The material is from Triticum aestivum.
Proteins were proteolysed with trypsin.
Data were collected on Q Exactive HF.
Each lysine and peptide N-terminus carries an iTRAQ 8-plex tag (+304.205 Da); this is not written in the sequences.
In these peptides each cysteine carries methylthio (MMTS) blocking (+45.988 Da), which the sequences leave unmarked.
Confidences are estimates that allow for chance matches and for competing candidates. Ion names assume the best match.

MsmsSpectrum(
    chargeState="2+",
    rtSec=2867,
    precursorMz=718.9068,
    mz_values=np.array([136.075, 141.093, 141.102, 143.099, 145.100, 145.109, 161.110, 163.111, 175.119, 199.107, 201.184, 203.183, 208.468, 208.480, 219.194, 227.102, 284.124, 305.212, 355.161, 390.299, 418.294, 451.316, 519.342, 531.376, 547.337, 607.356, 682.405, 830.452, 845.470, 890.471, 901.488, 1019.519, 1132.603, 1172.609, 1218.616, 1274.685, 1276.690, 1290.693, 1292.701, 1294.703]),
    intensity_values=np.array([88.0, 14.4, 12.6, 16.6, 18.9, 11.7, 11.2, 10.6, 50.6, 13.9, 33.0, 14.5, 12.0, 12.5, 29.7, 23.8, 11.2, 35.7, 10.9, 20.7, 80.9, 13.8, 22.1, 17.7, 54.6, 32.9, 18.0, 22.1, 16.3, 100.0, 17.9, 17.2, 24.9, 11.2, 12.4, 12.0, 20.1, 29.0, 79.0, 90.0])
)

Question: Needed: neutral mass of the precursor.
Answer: 1435.799 Da = 2 × (m/z − 1.00728).

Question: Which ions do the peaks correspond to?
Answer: 175.119 [y1]; 284.124 [int. EPG]; 305.212 [whole tag]; 355.161 [int. PGEA]; 390.299 [a1]; 418.294 [b1]; 519.342 [a2]; 547.337 [b2]; 607.356 [y5]; 830.452 [b5]; 890.471 [y8]; 901.488 [b6]; 1019.519 [y9]

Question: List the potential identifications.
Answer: LEPGEAFTIR
Chance of being right: 0.99

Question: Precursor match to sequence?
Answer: Error +0.9 ppm vs. calculated m/z 718.9062.

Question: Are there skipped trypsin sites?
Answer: Zero missed sites.

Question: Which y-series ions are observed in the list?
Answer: y1, y5, y8 and y9.

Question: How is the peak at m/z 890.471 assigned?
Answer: m/z 890.471, ion y8, the last 8 residues (PGEAFTIR), charge 1+.